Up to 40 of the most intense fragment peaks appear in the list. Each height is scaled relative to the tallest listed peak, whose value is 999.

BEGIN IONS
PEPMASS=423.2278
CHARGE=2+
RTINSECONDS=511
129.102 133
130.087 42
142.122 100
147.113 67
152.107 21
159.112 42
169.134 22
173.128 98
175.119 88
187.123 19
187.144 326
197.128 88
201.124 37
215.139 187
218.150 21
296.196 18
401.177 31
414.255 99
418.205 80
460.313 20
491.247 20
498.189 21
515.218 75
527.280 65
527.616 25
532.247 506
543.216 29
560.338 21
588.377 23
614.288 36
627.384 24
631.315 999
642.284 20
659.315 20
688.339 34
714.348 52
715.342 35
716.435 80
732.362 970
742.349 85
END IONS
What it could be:
1. ITVNNER | 99%
Molecular formula: C34H60N12O13; Monoisotopic mass: 844.4403 Da; Error: +0.9 ppm; Share of listed intensity explained: 78%; Bonds covered: 5 of 6; Species: Akkermansia muciniphila
Peak assignments: 631.315: y5, 732.362: y6, 532.247: y4, 187.144: a2, 215.139: b2, 173.128: internal TV-CO, 197.128: b2-H2O, 175.119: y1, 418.205: y3, 515.218: y4-NH3, 714.348: y6-H2O, 201.124: internal TV, 614.288: y5-NH3, 715.342: y6-NH3, 401.177: y3-NH3, 296.196: b3-H2O

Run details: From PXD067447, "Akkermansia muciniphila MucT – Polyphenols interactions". Derived from Akkermansia muciniphila ATCC BAA-835. Sample conditions: strain: MucT (ATCC BAA-835); material: cells; medium: basal medium; treatment: vehicle control; time: 12 h. Protein cleavage by trypsin. Mass spectrometer Orbitrap Exploris 480, fragmentation HCD.